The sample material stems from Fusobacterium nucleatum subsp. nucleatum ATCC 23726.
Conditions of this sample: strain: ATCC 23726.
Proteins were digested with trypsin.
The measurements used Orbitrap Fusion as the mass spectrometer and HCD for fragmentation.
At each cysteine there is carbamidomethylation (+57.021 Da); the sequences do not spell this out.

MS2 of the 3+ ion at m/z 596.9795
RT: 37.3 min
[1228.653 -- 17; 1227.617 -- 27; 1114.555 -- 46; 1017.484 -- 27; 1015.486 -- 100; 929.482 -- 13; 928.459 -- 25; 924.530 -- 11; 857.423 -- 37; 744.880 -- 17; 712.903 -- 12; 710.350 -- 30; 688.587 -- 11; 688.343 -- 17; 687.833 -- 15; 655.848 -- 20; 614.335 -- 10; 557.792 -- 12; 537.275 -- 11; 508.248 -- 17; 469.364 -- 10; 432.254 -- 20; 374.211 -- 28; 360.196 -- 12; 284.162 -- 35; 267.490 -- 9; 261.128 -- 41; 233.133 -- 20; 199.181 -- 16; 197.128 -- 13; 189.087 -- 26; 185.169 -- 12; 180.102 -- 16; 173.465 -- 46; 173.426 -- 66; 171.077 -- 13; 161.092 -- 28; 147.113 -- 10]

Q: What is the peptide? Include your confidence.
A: STLLM[Oxidation]LVSAFYDREK - 99%

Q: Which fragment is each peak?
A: 147.11 is y(1) +K, 432.25 is y(3) +RE, 710.35 is y(5) +YD, 857.42 is y(6) +F, 928.46 is y(7) +A, 1015.49 is y(8) +S, 508.25 is y(8)^2+, 1114.56 is y(9) +V, 687.83 is y(11)^2+ +M[Oxidation]L, 189.09 is b(2) +ST, 171.08 is b(2)-H2O, 284.16 is b(3)-H2O, 161.09 is a(2), 233.13 is internal-LM[Oxidation]-CO, 261.13 is internal-LM[Oxidation], 360.20 is internal-M[Oxidation]LV, 374.21 is internal-LLM[Oxidation]